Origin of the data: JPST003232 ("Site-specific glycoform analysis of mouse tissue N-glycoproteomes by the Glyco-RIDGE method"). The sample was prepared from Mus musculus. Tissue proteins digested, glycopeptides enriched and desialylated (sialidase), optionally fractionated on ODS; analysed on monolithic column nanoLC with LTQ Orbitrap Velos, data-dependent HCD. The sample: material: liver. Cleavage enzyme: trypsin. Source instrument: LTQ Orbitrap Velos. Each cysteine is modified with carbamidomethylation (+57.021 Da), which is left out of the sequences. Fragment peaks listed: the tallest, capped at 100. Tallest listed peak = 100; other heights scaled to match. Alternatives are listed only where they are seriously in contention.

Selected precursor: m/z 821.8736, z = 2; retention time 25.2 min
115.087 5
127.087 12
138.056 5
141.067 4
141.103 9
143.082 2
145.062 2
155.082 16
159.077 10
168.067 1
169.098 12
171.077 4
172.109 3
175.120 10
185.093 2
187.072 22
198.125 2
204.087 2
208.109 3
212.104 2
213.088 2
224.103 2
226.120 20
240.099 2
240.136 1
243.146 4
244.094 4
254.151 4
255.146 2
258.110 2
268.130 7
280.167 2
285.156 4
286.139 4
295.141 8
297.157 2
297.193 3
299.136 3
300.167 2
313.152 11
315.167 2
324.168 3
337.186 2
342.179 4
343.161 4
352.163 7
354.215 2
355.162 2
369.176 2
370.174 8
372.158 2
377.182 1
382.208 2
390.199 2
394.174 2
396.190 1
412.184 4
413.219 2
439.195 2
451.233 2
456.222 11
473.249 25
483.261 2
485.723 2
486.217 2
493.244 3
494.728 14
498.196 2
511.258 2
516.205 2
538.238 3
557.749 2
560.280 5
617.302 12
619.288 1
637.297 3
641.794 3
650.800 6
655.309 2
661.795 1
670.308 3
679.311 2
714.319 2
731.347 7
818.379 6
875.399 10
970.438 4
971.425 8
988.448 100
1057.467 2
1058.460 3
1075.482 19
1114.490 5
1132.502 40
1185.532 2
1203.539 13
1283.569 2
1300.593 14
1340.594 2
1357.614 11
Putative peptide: GEVGPAGSP[Oxidation]GSNGSP[Oxidation]GQR
Estimated confidence: 75%
Observed mass: 1641.733 Da
Fragment annotation: 127.087 [GP-28 internal]; 141.103 [PA-28 internal]; 143.082 [P[Oxidation]G-28 internal]; 145.062 [GS internal]; 155.082 [GP internal]; 159.077 [a2]; 169.098 [PA internal]; 171.077 [P[Oxidation]G internal]; 175.120 [y1]; 187.072 [b2]; 226.120 [GPA internal]; 240.099 [GSP[Oxidation]-18 internal]; 254.151 [VGP internal]; 258.110 [GSP[Oxidation] internal]; 268.130 [b3-18]; 286.139 [b3]; 299.136 [P[Oxidation]GQ internal]; 313.152 [PAGS internal]; 315.167 [a4]; 343.161 [b4]; 456.222 [y4-17]; 473.249 [y4]; 483.261 [a6]; 485.723 [y10-18^2+]; 486.217 [y10-17^2+]; 493.244 [b6-18]; 494.728 [y10^2+]; 511.258 [b6]; 516.205 [P[Oxidation]GSNGS internal]; 538.238 [y11^2+]; 557.749 [y12-18^2+]; 560.280 [y5]; 617.302 [y6]; 637.297 [b8-18]; 641.794 [y14-18^2+]; 650.800 [y14^2+]; 655.309 [b8]; 670.308 [y15-18^2+]; 679.311 [y15^2+]; 714.319 [y7-17]; 731.347 [y7]; 818.379 [y8]; 875.399 [y9]; 970.438 [y10-18]; 971.425 [y10-17]; 988.448 [y10]; 1057.467 [y11-18]; 1058.460 [y11-17]; 1075.482 [y11]; 1114.490 [y12-18]; 1132.502 [y12]; 1185.532 [y13-18]; 1203.539 [y13]; 1300.593 [y14]; 1357.614 [y15]